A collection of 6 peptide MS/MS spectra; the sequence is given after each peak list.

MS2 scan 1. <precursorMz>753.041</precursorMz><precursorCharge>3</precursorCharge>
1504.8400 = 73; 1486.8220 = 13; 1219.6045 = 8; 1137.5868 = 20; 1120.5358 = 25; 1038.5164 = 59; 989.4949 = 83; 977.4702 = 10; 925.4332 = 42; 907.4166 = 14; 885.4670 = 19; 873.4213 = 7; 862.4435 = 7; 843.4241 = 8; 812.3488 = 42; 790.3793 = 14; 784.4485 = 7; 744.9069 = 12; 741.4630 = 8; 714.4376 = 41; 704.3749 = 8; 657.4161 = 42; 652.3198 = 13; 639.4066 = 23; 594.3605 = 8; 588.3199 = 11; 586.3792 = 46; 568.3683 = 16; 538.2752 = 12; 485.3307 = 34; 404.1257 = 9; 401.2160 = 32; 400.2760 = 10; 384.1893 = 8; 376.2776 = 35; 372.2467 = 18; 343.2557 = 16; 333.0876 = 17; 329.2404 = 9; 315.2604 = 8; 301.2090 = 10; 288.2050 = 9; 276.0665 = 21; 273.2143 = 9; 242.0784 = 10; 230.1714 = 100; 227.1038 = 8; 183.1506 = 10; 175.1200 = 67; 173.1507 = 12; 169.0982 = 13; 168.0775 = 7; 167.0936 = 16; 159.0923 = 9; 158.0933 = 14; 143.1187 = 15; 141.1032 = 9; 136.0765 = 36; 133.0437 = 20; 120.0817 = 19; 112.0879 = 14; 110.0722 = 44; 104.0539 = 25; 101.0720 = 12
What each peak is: tag ion 230.1714, b8 989.4949, y1 175.1200, y8 1038.5164, b4 586.3792, immonium H 110.0722, b5 657.4161, y6 812.3488, y7 925.4332, b6 714.4376, b3 485.3307, y3 401.2160, b9 1120.5358, immonium M 104.0539, b5-18 639.4066, internal C(+57.02)D 276.0665, immonium C(cam) 133.0437, y9 1137.5868, b2 372.2467, internal GC(+57.02)D 333.0876, b4-18 568.3683, y1-17 158.0933, immonium R-17 112.0879, y7-18 907.4166, y5 652.3198, y4 538.2752, b1 301.2090, a1 273.2143, internal AGC(+57.02)D 404.1257, b10 1219.6045, internal PE 227.1038, y3-17 384.1893
Peptide: (+229.16)-AALTAGC(+57.02)DMVLIC(+57.02)NHPER
Confidence in the match: confident
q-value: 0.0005; Protein's organism: Cupriavidus necator

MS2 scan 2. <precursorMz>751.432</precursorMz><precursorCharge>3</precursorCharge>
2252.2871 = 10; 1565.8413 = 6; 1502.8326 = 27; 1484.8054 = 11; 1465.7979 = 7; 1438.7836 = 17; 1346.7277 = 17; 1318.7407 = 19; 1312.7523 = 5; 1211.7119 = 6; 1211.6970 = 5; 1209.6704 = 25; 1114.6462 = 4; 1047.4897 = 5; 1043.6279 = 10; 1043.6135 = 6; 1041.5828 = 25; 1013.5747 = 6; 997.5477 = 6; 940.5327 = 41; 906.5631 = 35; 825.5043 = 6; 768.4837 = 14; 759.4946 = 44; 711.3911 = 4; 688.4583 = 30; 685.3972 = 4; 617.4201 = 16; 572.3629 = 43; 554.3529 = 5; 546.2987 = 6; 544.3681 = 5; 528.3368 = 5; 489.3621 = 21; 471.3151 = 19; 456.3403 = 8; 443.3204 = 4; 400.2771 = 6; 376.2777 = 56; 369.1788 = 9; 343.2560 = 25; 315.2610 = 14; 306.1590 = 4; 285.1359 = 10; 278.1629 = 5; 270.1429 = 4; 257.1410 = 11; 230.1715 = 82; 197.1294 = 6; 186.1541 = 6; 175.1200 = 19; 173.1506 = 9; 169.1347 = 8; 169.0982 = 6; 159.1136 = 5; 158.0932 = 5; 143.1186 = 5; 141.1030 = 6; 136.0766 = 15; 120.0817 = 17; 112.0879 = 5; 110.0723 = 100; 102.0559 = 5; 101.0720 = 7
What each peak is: immonium H 110.0723, tag ion 230.1715, y1 376.2777, y5 759.4946, b4 572.3629, b8 940.5327, y6 906.5631, y4 688.4583, b1 343.2560, b11 1209.6704, b9 1041.5828, y2 489.3621, b3 471.3151, a12 1318.7407, immonium F 120.0817, b12 1346.7277, y3 617.4201, a1 315.2610, b6 768.4837, y12 1484.8054, internal HF-28 257.1410, internal HF 285.1359, p 2252.2871, internal PVGD 369.1788, internal PV-28 169.1347, immonium Q 101.0720, b2 400.2771, internal PA-28 141.1030, y7 1043.6135, internal PV 197.1294, b7 825.5043, y9 1211.7119, internal PA 169.0982, b4-18 554.3529, y10 1312.7523, a4 544.3681, internal PAH 306.1590, a3 443.3204
Peptide: (+229.16)-LGATPVGDTPAHFAAQIK(+229.16)
Confidence in the match: confident
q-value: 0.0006; Protein's organism: Cupriavidus necator

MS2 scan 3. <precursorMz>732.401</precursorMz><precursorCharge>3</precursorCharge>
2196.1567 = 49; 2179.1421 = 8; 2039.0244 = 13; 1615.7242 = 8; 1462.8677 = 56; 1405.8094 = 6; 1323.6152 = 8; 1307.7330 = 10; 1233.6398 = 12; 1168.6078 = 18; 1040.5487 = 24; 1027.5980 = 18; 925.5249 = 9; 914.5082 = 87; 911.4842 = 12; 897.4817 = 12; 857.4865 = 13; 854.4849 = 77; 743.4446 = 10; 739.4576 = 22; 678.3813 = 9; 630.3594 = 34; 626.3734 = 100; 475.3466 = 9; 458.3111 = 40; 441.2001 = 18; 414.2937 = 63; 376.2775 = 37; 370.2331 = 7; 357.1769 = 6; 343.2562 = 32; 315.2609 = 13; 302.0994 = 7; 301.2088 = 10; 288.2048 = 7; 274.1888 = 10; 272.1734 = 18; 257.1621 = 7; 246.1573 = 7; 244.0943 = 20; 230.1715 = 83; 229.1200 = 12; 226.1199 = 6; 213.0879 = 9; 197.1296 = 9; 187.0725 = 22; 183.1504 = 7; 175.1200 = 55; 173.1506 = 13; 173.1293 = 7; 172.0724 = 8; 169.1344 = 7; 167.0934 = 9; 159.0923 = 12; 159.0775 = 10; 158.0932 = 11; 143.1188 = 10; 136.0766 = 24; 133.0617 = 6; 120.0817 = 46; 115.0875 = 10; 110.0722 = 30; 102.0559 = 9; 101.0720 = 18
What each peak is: b4 626.3734, y9 914.5082, tag ion 230.1715, b6 854.4849, b2 414.2937, y1 175.1200, y4 458.3111, y6 630.3594, b1 343.2562, b8 1040.5487, b5 739.4576, internal DA 187.0725, internal DQ 244.0943, y10 1027.5980, immonium Q 101.0720, b9 1168.6078, internal PDLD 441.2001, y8 857.4865, a1 315.2609, internal DL 229.1200, y9-17 897.4817, y1-17 158.0932, internal DA-28 159.0775, y7 743.4446, y2 274.1888, b7 925.5249, internal PD 213.0879, internal GN 172.0724, internal DAD 302.0994, y2-17 257.1621, internal DQI 357.1769
Peptide: (+229.16)-IAPDLDADQIGNIGDALVR
Confidence in the match: confident
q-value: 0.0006; Protein's organism: Cupriavidus necator

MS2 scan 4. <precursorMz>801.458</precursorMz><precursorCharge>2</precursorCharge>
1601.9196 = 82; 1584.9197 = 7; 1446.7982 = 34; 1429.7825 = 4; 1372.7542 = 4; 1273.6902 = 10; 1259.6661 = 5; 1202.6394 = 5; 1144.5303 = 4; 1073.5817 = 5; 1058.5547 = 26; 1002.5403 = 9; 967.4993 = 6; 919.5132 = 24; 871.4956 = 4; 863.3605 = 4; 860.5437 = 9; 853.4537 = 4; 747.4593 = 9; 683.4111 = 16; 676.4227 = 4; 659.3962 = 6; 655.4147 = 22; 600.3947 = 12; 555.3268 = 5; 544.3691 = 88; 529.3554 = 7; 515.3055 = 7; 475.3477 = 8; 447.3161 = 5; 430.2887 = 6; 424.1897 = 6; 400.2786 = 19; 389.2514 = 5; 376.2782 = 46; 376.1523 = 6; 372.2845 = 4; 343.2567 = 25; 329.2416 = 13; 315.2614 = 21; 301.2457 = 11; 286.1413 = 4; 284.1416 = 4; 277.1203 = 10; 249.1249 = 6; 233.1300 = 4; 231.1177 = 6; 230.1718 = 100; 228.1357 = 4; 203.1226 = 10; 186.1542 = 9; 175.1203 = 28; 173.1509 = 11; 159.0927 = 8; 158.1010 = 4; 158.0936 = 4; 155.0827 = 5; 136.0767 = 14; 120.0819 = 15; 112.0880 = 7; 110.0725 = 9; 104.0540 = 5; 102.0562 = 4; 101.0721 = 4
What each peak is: tag ion 230.1718, y3 544.3691, p 1601.9196, y1 376.2782, b7 1058.5547, b1 343.2567, y6 919.5132, a4 655.4147, a1 315.2614, b2 400.2786, b4 683.4111, immonium Y 136.0767, immonium W 159.0927, y2-17 430.2887, y4 659.3962, internal PYD 376.1523, y9 1259.6661, y2 447.3161, y8 1202.6394, a2 372.2845
Peptide: (+229.16)-LGPWPYDPAK(+229.16)
Confidence in the match: confident
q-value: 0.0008

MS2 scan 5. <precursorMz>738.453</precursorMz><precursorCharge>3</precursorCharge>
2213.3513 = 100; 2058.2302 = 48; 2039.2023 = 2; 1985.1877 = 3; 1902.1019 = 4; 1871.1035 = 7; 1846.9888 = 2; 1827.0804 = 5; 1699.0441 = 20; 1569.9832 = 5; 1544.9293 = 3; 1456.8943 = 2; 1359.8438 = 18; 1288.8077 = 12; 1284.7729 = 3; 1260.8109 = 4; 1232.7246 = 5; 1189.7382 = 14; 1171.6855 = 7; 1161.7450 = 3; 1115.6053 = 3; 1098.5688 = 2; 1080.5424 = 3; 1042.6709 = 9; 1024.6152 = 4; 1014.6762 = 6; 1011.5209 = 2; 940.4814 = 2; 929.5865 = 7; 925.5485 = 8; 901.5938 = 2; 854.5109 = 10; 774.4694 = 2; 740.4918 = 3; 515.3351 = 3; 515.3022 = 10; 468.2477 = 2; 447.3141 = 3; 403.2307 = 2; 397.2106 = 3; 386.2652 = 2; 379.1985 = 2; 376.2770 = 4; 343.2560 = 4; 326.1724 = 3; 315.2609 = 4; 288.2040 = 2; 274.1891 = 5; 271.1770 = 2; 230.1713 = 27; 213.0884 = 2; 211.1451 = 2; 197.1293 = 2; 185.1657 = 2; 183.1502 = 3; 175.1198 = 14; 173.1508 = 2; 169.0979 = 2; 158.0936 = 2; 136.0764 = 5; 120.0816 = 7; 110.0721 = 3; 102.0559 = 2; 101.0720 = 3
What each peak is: p 2213.3513, tag ion 230.1713, b9 1359.8438, y1 175.1198, b7 1189.7382, b8 1288.8077, y7 854.5109, b3 515.3022, b6 1042.6709, y8 925.5485, b5 929.5865, immonium F 120.0816, y15 1871.1035, y10 1171.6855, a6 1014.6762, b13 1827.0804, b11 1569.9832, y9 1024.6152, a1 315.2609, b1 343.2560, a8 1260.8109, a7 1161.7450, y11 1284.7729, y4 515.3351, immonium Q 101.0720, y2-17 271.1770, immonium E 102.0559, a5 901.5938, y1-17 158.0936, internal PIEQ 468.2477, y2 288.2040, b10 1456.8943
Peptide: (+229.16)-IGDGK(+229.16)IFVAPIEQVIR
Confidence in the match: confident
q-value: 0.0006; Protein's organism: Cupriavidus necator

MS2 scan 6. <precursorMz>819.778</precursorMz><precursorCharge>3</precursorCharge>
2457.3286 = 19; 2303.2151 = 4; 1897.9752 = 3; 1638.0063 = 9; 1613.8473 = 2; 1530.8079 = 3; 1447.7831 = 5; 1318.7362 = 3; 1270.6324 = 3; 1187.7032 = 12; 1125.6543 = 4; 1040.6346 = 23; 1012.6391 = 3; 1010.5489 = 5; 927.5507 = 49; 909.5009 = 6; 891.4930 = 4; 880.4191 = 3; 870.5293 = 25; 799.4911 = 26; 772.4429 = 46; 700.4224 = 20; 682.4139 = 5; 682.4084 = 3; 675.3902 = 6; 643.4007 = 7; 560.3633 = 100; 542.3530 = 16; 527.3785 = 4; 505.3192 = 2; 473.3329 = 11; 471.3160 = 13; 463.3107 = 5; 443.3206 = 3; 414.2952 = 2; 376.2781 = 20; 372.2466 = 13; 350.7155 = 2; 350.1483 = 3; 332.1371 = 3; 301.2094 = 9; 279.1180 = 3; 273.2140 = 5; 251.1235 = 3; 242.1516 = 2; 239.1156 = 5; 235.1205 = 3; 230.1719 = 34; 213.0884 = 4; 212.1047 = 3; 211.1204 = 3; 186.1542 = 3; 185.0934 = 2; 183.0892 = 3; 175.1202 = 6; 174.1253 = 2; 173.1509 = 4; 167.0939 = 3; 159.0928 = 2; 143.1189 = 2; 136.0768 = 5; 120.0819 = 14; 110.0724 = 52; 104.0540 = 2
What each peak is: y3 560.3633, immonium H 110.0724, b9 927.5507, y5 772.4429, tag ion 230.1719, b7 799.4911, b8 870.5293, b10 1040.6346, y1 376.2781, b6 700.4224, p 2457.3286, b4 542.3530, immonium F 120.0819, b2 372.2466, b3 471.3160, b11 1187.7032, b1 301.2094, b5 643.4007, y4 675.3902, y6 909.5009, y7 1010.5489, b13 1447.7831, y2 463.3107, a1 273.2140, internal TH 239.1156, y6-18 891.4930, internal PD 213.0884, a10 1012.6391, internal TH-28 211.1204, y9 1270.6324, b17 1897.9752, a3 443.3206, internal FM-28 251.1235, internal HP 235.1205, internal FM 279.1180, b6-18 682.4084, b12 1318.7362, internal HPD 350.1483, immonium M 104.0540, internal PS 185.0934, internal AVA 242.1516
Peptide: (+229.16)-AAVATGVAGLFMETHPDPSK(+229.16)
Confidence in the match: confident
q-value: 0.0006; Protein's organism: Cupriavidus necator

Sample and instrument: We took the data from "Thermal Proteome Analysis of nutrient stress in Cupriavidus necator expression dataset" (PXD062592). Sample organism: Cupriavidus necator H16. The enzyme used for digestion was trypsin. Instrument of acquisition: Q Exactive. Note that fragments of known charge are reported as if singly charged.